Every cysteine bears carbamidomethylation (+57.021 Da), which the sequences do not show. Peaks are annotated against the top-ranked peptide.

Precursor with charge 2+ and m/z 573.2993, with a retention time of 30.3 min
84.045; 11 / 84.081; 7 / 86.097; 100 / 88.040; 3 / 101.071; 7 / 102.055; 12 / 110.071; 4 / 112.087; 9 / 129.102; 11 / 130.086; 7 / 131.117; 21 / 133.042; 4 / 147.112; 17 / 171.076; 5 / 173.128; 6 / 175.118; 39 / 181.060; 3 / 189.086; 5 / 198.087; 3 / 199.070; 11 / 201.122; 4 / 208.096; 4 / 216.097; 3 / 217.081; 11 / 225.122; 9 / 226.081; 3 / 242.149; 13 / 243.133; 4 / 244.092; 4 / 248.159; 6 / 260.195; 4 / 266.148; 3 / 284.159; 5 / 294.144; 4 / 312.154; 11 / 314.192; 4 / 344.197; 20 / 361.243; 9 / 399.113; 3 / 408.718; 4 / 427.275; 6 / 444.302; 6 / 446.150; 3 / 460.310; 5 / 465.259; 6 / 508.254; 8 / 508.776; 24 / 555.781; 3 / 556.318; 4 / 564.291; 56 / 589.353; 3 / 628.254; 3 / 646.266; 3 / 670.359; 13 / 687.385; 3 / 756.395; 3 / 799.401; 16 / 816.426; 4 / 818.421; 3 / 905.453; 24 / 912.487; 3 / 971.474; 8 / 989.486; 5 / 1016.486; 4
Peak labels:
mz,ion
175.118,y1
444.302,y3
687.385,y5
344.197,y5²⁺
816.426,y6
408.718,y6²⁺
465.259,y7²⁺
508.776,y8²⁺
217.081,b2
971.474,b8
314.192,y2-NH3
427.275,y3-NH3
556.318,y4-NH3
670.359,y5-NH3
799.401,y6-NH3
912.487,y7-NH3
199.070,b2-H2O
312.154,b3-H2O
102.055,a1
189.086,a2
564.291,precursor-H2O²⁺
173.128,int SI-CO
201.122,int SI
216.097,int EN-CO
225.122,int IE-H2O
226.081,int EN-H2O
243.133,int IE
244.092,int EN
84.045,imm E-H2O
86.097,imm L/I
112.087,imm R-NH3
Leading candidate: ESIENEIRR - almost certain, 99%
Mods: none | Elemental formula: C46H80N16O18 | Precursor mass error: +0.3 ppm | Explained intensity: 67% | Bond coverage: 6 of 8 | Protein: Transitional endoplasmic reticulum ATPase (VCP, A0A671VWG5) | Location: 701-709 | Taxon: Sparus aurata | Order not shown by the fragments: N5-E6, I7-R8
Likely also present: LQSNDEVTIK (2+), giving y1 147.112, b2 242.149, y2 260.195, y3 361.243, y4 460.310, y5 589.353, y7 818.421, y8 905.453

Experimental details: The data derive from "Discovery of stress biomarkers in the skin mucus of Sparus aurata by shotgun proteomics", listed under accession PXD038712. The sample comes from Sparus aurata. Recorded for this sample: material: skin mucus; treatment: repeated net-handling. enzyme=trypsin. Mass spectrometer used: Q Exactive.